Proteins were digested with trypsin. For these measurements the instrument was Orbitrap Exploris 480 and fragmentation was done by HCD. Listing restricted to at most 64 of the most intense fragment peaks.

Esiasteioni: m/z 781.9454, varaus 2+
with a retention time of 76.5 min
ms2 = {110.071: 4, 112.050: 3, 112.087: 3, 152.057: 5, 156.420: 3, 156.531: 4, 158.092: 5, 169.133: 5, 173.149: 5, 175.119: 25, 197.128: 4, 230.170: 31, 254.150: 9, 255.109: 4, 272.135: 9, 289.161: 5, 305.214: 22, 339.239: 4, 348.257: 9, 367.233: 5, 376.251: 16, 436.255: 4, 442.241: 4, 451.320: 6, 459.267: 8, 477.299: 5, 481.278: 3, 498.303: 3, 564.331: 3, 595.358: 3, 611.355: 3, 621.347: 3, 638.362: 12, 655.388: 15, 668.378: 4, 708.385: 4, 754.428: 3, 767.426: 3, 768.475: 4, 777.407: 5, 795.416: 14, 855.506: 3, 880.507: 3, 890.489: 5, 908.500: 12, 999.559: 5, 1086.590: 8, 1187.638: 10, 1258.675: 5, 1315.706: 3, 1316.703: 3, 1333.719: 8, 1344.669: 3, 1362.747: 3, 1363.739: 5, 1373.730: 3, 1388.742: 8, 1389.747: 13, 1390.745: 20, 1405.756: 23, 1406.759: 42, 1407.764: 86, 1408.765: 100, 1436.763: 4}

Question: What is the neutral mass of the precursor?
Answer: 1561.876 Da, the result of (m/z minus 1.00728) times 2.

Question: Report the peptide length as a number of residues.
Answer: Number of residues: 13.

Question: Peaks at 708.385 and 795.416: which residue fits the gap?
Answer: Delta = 87.031; match: serine (S) (residue mass 87.032).

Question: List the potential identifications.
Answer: (tmtpro)-ATSGSSLPVGINR (confidence 0.99)

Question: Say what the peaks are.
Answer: y1+ (175.119), tag ion (305.214), b1+ (376.251), y6+ (655.388), b6+ (795.416), y6-NH3+ (638.362), b7+ (908.500), y12+ (1187.638), int(PVG) (254.150), y2-NH3+ (272.135), a1+ (348.257), y4+ (459.267), y11+ (1086.590), b2+ (477.299), b7-H2O+ (890.489), b6-H2O+ (777.407), y1-NH3+ (158.092), y10+ (999.559), int(LPVG) (367.233), y2+ (289.161), b5+ (708.385), y7+ (768.475), y4-NH3+ (442.241), immonium R-NH3 (112.087), a7+ (880.507), y8+ (855.506), b4+ (621.347), int(PVGIN) (481.278), b3+ (564.331), a6+ (767.426)

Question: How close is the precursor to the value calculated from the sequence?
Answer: The expected m/z is 781.9447, making the error +0.9 ppm.